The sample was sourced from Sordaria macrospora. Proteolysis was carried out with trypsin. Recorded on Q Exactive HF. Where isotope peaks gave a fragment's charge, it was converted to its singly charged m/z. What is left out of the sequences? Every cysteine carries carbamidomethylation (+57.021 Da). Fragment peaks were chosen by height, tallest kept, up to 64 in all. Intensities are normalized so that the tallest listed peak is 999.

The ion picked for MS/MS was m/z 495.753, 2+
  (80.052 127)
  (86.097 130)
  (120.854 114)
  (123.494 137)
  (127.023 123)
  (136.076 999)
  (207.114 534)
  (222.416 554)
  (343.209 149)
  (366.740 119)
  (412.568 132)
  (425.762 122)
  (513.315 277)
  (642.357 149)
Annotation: 136.08 -> Y immonium; 207.11 -> a2; 513.32 -> y5; 642.36 -> y6; 343.21 -> y3
Candidates:
1) YANEAVPAR (prob. 0.90)
Chemical formula: C43H67N13O14 | Theoretical neutral mass: 989.4930 Da | Bonds covered: 3 of 8 | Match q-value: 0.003 | From protein: Peptidase S8/S53 domain-containing protein (SMACR_00009, A0A8S8ZDY1)